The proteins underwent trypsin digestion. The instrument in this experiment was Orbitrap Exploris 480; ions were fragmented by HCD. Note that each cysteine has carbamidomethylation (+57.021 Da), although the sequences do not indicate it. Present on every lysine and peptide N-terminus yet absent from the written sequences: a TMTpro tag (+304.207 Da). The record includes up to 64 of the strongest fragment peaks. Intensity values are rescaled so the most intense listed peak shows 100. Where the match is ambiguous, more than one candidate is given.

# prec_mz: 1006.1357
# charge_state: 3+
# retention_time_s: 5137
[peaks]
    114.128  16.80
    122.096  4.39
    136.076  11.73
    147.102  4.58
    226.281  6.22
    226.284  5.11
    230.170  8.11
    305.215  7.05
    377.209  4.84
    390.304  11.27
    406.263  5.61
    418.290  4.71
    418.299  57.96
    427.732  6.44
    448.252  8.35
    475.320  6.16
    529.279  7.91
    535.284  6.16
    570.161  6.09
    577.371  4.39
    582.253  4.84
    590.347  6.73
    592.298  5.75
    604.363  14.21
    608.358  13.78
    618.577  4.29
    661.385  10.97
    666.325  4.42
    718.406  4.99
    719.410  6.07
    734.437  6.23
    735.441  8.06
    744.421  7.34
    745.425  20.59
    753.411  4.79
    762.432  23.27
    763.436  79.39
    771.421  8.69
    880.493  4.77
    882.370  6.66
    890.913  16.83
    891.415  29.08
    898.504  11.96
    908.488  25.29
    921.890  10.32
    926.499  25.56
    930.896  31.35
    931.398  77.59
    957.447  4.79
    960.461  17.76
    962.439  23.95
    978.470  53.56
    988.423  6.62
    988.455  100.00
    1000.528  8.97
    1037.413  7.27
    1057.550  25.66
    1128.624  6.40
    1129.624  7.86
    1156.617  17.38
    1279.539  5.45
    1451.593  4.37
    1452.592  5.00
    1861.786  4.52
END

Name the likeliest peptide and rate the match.
* TTTYTQGVPPSQGDLEY(ph)QMSTTAR	0.99

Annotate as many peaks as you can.
Y immonium 136.076 | tag ion 305.215 | b1+ 406.263 | y4+ 448.252 | y5+ 535.284 | b3-H2O+ 590.347 | b3+ 608.358 | y6+ 666.325 | b4-H2O+ 753.411 | b4+ 771.421 | y15++ 882.370 | y16-H2O++ 921.890 | y16++ 930.896 | b6+ 1000.528 | y8+ 1037.413 | b7+ 1057.550 | a8+ 1128.624 | a8+ 13C 1129.624 | b8+ 1156.617 | y10+ 1279.539 | y12+ 1451.593 | y12+ 13C 1452.592